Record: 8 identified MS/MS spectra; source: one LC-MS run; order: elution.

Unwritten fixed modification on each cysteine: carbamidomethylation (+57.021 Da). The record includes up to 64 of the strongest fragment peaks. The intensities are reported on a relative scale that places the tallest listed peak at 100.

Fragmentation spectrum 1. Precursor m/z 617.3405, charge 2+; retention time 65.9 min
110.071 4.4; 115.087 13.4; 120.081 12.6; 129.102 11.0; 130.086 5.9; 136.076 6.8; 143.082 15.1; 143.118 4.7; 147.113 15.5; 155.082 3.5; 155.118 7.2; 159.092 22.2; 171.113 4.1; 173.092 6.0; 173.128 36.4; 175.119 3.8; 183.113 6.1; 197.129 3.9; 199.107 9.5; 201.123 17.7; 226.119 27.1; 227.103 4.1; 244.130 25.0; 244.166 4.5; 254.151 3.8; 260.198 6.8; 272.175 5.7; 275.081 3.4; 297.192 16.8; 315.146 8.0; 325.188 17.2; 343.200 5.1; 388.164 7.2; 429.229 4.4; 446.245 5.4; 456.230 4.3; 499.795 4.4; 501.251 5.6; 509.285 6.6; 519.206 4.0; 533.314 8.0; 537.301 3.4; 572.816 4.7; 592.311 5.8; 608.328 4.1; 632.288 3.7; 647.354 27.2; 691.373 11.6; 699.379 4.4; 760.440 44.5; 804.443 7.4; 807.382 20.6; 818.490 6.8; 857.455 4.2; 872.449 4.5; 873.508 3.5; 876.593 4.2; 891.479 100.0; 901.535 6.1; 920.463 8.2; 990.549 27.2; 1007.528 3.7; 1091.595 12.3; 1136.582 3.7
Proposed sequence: AATVMINCLLK
Probability: 99%
Observed mass: 1232.666 Da
Peak annotations:
ion	m/z
y7	891.479
y6	760.440
internal TV-CO	173.128
y5	647.354
y8	990.549
b3-H2O	226.119
b3	244.130
internal TV	201.123
b4-H2O	325.188
y1	147.113
b2	143.082
a2	115.087
y9	1091.595
y1-H2O	129.102
y4	533.314
internal INC	388.164
y2	260.198
internal TV-H2O	183.113
internal AT	173.092
y1-NH3	130.086
internal INCL	501.251
y7++	446.245
b4	343.200
y10-H2O++	572.816
b5-H2O	456.230
parent-H2O++	608.328
internal MINC	519.206
internal AT-H2O	155.082
internal NC	275.081
y9-H2O++	537.301

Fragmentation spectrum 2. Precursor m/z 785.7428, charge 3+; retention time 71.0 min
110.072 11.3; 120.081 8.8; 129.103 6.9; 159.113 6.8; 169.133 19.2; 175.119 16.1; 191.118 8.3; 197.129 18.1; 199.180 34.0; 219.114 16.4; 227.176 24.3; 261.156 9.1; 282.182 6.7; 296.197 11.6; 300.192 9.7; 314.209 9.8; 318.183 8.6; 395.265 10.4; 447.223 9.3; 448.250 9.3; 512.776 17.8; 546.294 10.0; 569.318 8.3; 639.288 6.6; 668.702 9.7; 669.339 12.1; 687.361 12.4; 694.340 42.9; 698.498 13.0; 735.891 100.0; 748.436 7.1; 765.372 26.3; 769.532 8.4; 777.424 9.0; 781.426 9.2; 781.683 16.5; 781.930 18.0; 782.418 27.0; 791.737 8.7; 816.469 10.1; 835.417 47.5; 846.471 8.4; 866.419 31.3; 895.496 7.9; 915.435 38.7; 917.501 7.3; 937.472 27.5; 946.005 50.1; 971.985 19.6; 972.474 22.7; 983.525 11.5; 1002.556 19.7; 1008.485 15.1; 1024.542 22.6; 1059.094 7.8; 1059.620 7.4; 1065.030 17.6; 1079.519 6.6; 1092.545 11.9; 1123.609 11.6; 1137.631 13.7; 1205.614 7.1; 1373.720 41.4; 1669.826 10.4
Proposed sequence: LLSVLCPEESMIHSSAQIVNK
Probability: 90%
Observed mass: 2354.207 Da
Peak annotations:
ion	m/z
y15++	835.417
y16++	915.435
a2	199.180
b2	227.176
y17++	971.985
y19++	1065.030
b3-H2O	296.197
y9	983.525
imm H	110.072
y15	1669.826
b4-H2O	395.265
b3	314.209
internal LSV	300.192
y2	261.156
y8	846.471
y1-H2O	129.103
internal LSV-H2O	282.182
Probably co-isolated: AFVEVNEEGTEAAAATAGMMTVR [z=3] - y1 175.119, b2 219.114, b3 318.183, b4 447.223, b5 546.294, y6 694.340, y7 765.372, y8 866.419

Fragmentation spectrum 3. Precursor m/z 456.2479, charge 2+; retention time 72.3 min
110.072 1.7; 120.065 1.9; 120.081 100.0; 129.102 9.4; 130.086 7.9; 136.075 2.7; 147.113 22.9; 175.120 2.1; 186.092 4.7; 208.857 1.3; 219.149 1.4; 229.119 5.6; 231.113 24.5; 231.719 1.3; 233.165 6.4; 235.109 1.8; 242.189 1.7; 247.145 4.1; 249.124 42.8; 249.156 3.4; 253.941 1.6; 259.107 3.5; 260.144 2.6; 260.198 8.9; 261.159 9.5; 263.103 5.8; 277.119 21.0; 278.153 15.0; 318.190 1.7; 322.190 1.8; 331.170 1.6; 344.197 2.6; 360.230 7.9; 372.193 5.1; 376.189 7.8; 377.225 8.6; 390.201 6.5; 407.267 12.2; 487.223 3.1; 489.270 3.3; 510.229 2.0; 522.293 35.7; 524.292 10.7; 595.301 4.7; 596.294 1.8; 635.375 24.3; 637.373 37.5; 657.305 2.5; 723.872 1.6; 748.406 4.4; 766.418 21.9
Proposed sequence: EFIDFLK
Probability: 99%
Observed mass: 910.481 Da
Peak annotations:
ion	m/z
imm F	120.081
a2	249.124
y4	522.293
y5	635.375
y1	147.113
b2	277.119
y3	407.267
internal FI	261.159
y1-H2O	129.102
y2	260.198
y1-NH3	130.086
internal FID	376.189
b3	390.201
internal FI-CO	233.165
internal DF	263.103
internal ID	229.119
b3-H2O	372.193
b2-H2O	259.107
internal IDFL	489.270
b4-H2O	487.223
internal DF-CO	235.109
y5++	318.190
Probably co-isolated: FELFVMK [z=2] - y2 278.153, y3 377.225, y4 524.292, y5 637.373, y6 766.418

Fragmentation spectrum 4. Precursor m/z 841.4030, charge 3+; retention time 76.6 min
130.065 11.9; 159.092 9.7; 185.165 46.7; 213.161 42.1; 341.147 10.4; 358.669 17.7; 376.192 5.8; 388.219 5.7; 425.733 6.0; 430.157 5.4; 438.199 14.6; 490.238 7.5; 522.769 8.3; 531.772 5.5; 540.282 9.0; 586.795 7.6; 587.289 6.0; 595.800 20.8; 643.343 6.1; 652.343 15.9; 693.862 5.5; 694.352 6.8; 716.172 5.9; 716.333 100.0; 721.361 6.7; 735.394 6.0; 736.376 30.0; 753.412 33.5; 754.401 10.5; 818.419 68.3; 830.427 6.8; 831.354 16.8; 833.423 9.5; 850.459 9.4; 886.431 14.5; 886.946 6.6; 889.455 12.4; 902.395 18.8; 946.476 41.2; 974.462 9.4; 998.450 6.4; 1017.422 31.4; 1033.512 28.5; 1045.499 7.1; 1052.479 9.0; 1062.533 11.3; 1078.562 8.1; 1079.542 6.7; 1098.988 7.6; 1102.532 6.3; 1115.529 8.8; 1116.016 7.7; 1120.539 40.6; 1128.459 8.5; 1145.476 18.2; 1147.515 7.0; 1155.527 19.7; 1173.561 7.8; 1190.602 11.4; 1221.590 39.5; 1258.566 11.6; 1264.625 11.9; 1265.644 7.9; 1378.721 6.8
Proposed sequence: VLLSNPHMWWLQDADPENNSR
Probability: 99%
Observed mass: 2521.187 Da
Peak annotations:
ion	m/z
y6	716.333
a2	185.165
b2	213.161
y9	1017.422
y19++	1155.527
y8	902.395
y10	1145.476
y6++	358.669
y7	831.354
b10	1264.625
y11	1258.566
internal PEN	341.147
imm W	159.092
y10-NH3	1128.459
b9	1078.562
y18++	1098.988
y4	490.238
y16++	998.450
y3	376.192
internal QDAD	430.157
Probably co-isolated: QLLHNFPPDQLTSSGAPFWSGPK [z=3] - y4 388.219, y7 818.419, b7 850.459, y8 889.455, y9 946.476, y10 1033.512, b9 1062.533, y11 1120.539, b10 1190.602, y12 1221.590

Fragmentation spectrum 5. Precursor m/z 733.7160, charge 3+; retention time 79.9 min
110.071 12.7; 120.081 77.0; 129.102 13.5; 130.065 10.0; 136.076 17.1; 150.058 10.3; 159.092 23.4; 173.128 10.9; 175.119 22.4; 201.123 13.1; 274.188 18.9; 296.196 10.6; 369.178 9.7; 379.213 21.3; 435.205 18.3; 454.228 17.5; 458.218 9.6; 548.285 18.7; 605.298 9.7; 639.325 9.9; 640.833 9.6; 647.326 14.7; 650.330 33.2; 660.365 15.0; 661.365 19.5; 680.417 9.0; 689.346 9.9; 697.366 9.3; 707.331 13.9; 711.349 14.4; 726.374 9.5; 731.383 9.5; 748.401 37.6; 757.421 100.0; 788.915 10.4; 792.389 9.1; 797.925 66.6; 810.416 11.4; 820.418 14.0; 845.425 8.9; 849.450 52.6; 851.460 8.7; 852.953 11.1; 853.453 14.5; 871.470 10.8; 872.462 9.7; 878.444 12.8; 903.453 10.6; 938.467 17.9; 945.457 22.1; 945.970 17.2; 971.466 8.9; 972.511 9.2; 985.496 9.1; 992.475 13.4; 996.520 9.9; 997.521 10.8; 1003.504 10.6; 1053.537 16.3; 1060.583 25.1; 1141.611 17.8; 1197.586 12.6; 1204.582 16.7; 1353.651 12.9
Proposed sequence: ADASLFPPASTPSSLPGLEVSR
Probability: 90%
Observed mass: 2198.126 Da
Peak annotations:
ion	m/z
y7	757.421
imm F	120.081
y16++	797.925
y1	175.119
y7++	379.213
y11	1141.611
internal PPAST	454.228
y6	660.365
y17++	871.470
y16-H2O++	788.915
b6	605.298
b5	458.218

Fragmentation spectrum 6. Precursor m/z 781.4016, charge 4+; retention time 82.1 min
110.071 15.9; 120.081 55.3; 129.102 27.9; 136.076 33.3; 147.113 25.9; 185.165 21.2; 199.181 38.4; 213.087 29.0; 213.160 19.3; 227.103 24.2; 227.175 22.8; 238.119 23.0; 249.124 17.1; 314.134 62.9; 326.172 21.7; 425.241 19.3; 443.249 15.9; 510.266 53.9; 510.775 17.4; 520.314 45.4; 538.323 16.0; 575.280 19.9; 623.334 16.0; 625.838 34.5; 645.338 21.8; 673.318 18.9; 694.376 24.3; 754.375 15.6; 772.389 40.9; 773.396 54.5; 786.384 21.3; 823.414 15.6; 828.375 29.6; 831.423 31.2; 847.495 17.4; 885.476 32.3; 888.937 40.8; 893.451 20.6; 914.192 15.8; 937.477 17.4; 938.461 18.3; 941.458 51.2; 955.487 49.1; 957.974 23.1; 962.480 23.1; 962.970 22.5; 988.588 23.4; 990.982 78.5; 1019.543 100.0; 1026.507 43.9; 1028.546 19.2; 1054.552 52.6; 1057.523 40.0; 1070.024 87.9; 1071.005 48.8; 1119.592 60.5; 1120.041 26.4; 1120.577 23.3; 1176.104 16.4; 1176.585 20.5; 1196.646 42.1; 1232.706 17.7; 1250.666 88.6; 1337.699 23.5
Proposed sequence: EFAPDLVLVSAGFDAAEGHPAPLGGYHVSAK
Probability: 90%
Observed mass: 3121.577 Da
Peak annotations:
ion	m/z
y22++	1070.024
y20++	990.982
imm F	120.081
y21++	1026.507
y12	1196.646
b7	772.389
y18++	888.937
imm Y	136.076
b8	885.476
y17++	831.423
y1-H2O	129.102
y1	147.113
y19++	962.480
internal PDL	326.172
y27+++	893.451
internal PDLV	425.241
y10	1028.546
b6	673.318
a2	249.124
y24++	1176.104
internal PDLVL	538.323
imm H	110.071
b7-H2O	754.375

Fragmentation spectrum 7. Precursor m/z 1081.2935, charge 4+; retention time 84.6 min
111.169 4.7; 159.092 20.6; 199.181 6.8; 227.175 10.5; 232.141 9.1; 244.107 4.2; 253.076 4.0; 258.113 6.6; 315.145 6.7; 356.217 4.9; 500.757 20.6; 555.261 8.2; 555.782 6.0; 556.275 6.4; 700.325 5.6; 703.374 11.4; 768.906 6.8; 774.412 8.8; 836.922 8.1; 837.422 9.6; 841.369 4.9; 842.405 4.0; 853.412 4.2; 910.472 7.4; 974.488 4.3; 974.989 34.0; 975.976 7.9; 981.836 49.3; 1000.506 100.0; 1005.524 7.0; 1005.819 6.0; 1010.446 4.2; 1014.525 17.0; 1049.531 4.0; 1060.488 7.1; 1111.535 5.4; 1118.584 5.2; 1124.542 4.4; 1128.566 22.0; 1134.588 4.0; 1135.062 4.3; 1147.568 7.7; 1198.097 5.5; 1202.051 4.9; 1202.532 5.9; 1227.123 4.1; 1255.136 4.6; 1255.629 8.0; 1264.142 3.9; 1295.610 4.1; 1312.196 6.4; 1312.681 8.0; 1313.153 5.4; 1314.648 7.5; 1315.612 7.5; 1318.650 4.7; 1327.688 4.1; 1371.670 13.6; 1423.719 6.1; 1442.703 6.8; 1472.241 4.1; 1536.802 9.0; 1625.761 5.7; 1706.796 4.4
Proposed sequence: LLEPCSPIPILTDAHELQPQAEGIQEAGWQPEAGTEALGR
Probability: 90%
Observed mass: 4321.145 Da
Peak annotations:
ion	m/z
y10	1000.506
y11	1128.566
imm W	159.092
y10++	500.757
b18++	1014.525
y13	1371.670
y7	703.374
b2	227.175
y2	232.141
y8	774.412
internal PCSPI	555.261
b23++	1255.629
y12	1314.648
b8	910.472
b18-H2O++	1005.524
a2	199.181
y14	1442.703
internal WQ	315.145
y11-NH3++	556.275
y11-H2O++	555.782
y11-NH3	1111.535
b3	356.217
internal GW	244.107
b22++	1227.123

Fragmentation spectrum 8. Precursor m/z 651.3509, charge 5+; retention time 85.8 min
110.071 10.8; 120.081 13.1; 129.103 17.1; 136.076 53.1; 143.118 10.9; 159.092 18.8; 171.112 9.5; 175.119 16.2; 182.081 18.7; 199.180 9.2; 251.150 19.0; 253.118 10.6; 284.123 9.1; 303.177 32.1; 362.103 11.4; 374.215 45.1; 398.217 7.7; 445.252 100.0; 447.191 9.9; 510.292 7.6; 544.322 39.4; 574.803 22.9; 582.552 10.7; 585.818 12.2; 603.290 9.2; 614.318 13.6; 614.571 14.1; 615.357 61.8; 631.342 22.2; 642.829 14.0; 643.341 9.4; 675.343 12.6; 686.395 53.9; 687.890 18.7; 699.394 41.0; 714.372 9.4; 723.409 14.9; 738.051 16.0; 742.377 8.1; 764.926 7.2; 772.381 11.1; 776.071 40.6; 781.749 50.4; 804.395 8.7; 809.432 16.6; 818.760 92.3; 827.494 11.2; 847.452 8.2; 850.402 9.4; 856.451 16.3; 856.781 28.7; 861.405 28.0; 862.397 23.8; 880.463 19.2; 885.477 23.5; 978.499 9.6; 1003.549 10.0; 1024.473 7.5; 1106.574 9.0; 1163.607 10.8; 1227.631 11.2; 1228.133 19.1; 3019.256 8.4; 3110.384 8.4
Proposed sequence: IHFHTLVYHILATVDGHWANQLAAVAAGAR
Probability: 99%
Observed mass: 3251.718 Da
Peak annotations:
ion	m/z
y5	445.252
b21+++	818.760
y7	615.357
y8	686.395
imm Y	136.076
y4	374.215
b20+++	776.071
y6	544.322
y3	303.177
b22+++ 13C	856.781
b9++	574.803
b10++	631.342
b21++ 13C	1228.133
b2	251.150
imm W	159.092
b11++	687.890
b22+++	856.451
y1	175.119
b19+++	738.051
b12++	723.409
imm F	120.081
b21++	1227.631
internal AV-CO	143.118
imm H	110.071
b20++	1163.607
internal AV	171.112
b18+++	714.372
b19++	1106.574
y16++	804.395
b3	398.217
b13-H2O++	764.926
Probably co-isolated: GPELLTM(+15.99)WFGESEANVR [z=3] - b3 284.123, b5 510.292, y6 675.343, y8 861.405

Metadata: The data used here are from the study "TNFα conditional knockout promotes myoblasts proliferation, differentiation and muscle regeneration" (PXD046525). The sample material stems from Mus musculus. Nuclear/cytoplasmic protein kit extraction, sonication, acetone precipitation, trypsin digestion, DTT/IAA; nanoLC (EASY-nLC 1200, 25 cm C18, 90 min gradient) on Orbitrap Exploris 480 with FAIMS (-45/-65 V), DDA top-25 HCD. Conditions of this sample: material: primary myoblasts; genotype: floxed control (Tnf flox); time: 2 days differentiation; extract: cytoplasmic protein fraction. Peptides were produced with trypsin as the protease. Note that the data were acquired on Orbitrap Exploris 480 with HCD fragmentation.